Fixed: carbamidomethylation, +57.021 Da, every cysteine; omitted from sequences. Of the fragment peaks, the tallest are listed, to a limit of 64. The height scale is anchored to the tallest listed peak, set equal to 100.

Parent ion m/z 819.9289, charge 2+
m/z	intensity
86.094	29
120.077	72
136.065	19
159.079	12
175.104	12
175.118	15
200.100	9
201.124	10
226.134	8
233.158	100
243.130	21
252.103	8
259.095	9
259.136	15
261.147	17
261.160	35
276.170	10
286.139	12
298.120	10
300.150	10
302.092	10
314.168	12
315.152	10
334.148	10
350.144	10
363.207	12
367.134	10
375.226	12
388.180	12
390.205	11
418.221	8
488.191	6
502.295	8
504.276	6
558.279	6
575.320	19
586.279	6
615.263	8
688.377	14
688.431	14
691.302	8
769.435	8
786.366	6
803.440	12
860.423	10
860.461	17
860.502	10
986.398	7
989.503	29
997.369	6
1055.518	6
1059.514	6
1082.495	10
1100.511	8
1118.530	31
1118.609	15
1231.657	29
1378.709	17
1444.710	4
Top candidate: FIFLEEGDIAEVTR, 0.99
Modifications: none; Precursor mass error: +8.0 ppm; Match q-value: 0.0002; Measured neutral mass: 1637.843 Da; Stretches of unproven order: F1-I2, F3-L4, D8-I9, E11-V12
Matched peaks:
ion	m/z
immonium L/I	86.094
y1	175.118
y2-NH3	259.136
b2	261.160
y2	276.170
int(FLE)	390.205
y4	504.276
y5-NH3	558.279
y5	575.320
y7	803.440
y8	860.461
y9	989.503
y10-H2O	1100.511
y10	1118.530
y12	1378.709

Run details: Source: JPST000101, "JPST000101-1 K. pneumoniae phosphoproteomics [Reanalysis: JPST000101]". This one is from Klebsiella pneumoniae. Phosphoproteomics of bacteria using a phosphopeptide enrichment protocol designed to identify over 1000 phosphopeptides from a single bacterial sample, used to define serine/threonine phosphorylation motifs. Digested with trypsin. Note that the instrument was TripleTOF 5600.